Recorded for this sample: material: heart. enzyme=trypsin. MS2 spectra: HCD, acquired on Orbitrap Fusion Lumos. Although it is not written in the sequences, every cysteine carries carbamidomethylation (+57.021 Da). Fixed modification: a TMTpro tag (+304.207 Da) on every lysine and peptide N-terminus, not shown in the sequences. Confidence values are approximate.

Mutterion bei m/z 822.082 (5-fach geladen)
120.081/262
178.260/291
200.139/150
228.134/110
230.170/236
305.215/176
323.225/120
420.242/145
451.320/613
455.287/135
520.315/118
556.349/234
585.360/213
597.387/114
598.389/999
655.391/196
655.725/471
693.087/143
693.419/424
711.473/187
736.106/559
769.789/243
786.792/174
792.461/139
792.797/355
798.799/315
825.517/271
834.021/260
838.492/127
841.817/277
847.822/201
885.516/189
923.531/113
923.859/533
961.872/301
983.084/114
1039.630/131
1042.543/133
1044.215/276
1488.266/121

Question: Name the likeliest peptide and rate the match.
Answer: DGKPLKDSPNIQTSFLDNIATLNIFK
Match confidence: 99%

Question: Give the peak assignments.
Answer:
120.081  imm. F
200.139  int NI-CO
228.134  int NI
305.215  intact tag
420.242  b1
451.320  y1
455.287  b3 2+
556.349  b7 3+
585.360  b8 3+
598.389  y2
655.725  b10 3+
693.419  b11 3+
711.473  y3
736.106  b12 3+
769.789  b13 3+
798.799  b14 3+
825.517  y4
834.021  b7 2+
847.822  b15 3+
885.516  b16 3+
923.859  b17 3+
961.872  b18 3+
983.084  b10 2+